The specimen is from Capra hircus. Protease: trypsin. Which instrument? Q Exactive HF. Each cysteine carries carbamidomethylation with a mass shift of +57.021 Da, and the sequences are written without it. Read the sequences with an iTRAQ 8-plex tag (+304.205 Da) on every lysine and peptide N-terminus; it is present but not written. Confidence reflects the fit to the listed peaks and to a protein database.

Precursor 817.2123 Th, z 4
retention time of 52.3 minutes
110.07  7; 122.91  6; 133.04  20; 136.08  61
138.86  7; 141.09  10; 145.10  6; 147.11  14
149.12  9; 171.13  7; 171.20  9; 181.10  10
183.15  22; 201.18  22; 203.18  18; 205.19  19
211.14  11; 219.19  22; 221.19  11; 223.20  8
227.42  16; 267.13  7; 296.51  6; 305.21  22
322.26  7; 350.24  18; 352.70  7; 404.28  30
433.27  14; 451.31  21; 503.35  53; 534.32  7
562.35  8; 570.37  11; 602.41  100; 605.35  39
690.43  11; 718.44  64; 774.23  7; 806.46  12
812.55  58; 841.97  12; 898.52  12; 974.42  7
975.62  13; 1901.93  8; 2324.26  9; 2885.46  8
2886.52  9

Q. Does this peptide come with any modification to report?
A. No, none.

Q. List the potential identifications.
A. VVVPIYCTSFLAVEEDKQQK
Confidence in the match: 0.99

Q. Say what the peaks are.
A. imm(C(cam)) at 133.04; imm(Y) at 136.08; internal PI-CO at 183.15; internal PI at 211.14; cleaved tag at 305.21; b1 at 404.28; y1 at 451.31; b2 at 503.35; y2-NH3 at 562.35; y4++ at 570.37; b3 at 602.41; y8++ at 806.46; b5 at 812.55; y9++ at 841.97; y10++ at 898.52; b6 at 975.62

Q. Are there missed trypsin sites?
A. Missed after K17; count 1.

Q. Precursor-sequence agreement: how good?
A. Error +0.1 ppm vs. calculated m/z 817.2122.